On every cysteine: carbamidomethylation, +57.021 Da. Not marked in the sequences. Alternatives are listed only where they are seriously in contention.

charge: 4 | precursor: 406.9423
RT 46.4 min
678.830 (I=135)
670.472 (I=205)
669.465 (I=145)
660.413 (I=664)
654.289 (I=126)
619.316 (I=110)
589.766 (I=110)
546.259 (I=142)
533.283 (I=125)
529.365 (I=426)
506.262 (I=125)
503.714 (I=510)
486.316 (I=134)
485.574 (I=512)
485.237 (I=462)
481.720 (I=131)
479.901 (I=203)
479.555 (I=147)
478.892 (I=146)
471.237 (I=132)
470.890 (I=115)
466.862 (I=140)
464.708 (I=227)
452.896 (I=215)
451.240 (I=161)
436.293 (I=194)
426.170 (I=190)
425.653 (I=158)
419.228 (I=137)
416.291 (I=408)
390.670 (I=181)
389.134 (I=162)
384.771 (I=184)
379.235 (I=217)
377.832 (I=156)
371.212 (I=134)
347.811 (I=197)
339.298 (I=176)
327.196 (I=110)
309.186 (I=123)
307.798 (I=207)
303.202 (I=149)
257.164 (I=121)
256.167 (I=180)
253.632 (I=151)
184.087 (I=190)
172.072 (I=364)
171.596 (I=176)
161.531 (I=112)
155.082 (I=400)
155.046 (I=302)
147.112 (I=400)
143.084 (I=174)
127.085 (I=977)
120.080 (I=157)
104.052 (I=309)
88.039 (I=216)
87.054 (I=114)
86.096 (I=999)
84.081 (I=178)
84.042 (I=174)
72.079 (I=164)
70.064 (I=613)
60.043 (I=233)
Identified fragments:
imm(P): 70.064
imm(V): 72.079
imm(K-17): 84.081
imm(L/I): 86.096
imm(N): 87.054
y1: 147.112
b2-17: 155.046
b2: 172.072
y5(2+): 253.632
y4: 419.228
y9(2+): 464.708
y5: 506.262
y13(2+): 678.830
Candidate: GNPTVEVDVGLSNGTK + a calcium ion in place of two protons (+37.947 Da) (site open)
Match probability: 0.40
Close rivals: something else (0.60)

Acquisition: Sampled organism(s): Morus alba. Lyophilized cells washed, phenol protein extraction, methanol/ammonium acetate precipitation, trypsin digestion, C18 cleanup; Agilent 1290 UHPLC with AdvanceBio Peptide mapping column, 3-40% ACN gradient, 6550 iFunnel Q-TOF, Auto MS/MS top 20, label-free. Sample conditions: material: suspension culture cells; extract: total protein, phenol extraction, tryptic digest; treatment: control (unelicited); time: 72 h. Protein cleavage by trypsin. Acquired on 6550 iFunnel Q-TOF LC/MS with CID.